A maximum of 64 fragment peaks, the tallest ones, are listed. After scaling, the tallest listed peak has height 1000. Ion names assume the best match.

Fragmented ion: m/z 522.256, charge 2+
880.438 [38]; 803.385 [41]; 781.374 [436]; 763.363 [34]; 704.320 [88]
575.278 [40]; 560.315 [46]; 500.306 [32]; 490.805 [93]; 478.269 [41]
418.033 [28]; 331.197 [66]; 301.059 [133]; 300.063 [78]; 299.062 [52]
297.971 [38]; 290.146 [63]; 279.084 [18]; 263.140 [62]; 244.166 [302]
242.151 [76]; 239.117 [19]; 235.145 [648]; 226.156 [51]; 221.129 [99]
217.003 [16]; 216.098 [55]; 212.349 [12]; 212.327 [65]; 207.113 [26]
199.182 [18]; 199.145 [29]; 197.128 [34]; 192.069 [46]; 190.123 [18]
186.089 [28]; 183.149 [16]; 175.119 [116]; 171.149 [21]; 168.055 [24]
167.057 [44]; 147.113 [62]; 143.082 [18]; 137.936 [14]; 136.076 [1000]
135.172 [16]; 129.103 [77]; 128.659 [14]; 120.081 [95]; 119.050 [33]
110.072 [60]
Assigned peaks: 120.081: Imm-F | 129.103: y1-H2O | 136.076: Imm-Y | 147.113: y1 | 226.156: y2-H2O | 235.145: a2 | 244.166: y2 | 263.140: b2 | 331.197: y3 | 478.269: y4 | 575.278: y5-H2O | 763.363: y7-H2O | 781.374: y7 | 880.438: y8
Ranking:
1. YVSTDFSPK: 0.99
Modifications: none
Elemental formula: C48H70N10O16
Share of listed intensity explained: 64%
Backbone bonds with an ion: 6 of 8
Order not fixed by the main ion series: S3-D5

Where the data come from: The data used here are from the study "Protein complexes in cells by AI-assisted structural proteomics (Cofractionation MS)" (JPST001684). Taxonomy: Bacillus subtilis subsp. subtilis str. 168. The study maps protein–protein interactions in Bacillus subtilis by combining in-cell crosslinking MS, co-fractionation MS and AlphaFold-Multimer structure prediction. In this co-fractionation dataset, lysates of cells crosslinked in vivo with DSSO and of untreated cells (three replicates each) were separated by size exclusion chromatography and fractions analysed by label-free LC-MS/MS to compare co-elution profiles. Digestion was done with trypsin. Spectrometer: Q Exactive.